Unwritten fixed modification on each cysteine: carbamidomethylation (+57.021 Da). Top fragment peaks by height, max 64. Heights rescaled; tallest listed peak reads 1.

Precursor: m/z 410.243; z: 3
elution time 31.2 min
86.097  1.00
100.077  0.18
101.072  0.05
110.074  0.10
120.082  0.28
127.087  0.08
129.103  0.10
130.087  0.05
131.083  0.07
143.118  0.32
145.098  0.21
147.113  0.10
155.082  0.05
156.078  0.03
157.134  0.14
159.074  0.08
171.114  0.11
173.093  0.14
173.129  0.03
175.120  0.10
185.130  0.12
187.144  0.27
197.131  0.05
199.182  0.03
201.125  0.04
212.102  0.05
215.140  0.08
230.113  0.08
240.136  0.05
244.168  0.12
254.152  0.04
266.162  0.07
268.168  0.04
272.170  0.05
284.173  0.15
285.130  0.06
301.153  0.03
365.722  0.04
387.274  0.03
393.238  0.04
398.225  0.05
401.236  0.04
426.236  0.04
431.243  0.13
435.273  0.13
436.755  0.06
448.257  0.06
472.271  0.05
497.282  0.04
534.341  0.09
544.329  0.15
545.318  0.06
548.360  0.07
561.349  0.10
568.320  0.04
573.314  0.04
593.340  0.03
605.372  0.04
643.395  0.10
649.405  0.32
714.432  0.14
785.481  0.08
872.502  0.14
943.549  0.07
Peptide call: ATLASAAVLFHK [99%]
Modifications: none
Calculated mass: 1227.6976 Da
Source protein: Phenazine biosynthesis-like domain-containing protein (PBLD, P30039)
Position in protein: 82-93
Neutral mass: 1227.707 Da
Specificity: one end was not made by the enzyme
Peak assignments: y1+ 147.113, y2+ 284.173, y3+ 431.243, y4+ 544.329, y5+ 643.395, y6+ 714.432, y7+ 785.481, y7++ 393.238, y8+ 872.502, y8++ 436.755, y9+ 943.549, y9++ 472.271, b2+ 173.093, y1-H2O+ 129.103, y1-NH3+ 130.087, y2-H2O+ 266.162, b2-H2O+ 155.082, b3-H2O+ 268.168, b5-H2O+ 426.236, b6-H2O+ 497.282, a2+ 145.098, internal AV-CO 143.118, internal LA-CO 157.134, internal AV 171.114, internal LA 185.130, internal TL-CO 187.144, internal TL-H2O 197.131, internal ASA-H2O 212.102, internal TL 215.140, internal ASA 230.113, internal ASAA 301.153, imm. L/I 86.097, imm. H 110.074, imm. F 120.082

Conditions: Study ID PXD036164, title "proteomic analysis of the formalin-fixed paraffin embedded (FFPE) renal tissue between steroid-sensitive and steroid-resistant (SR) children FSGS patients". This sample is of Homo sapiens origin. Proteins were proteolysed with trypsin. Data were collected with HCD fragmentation on Q Exactive HF.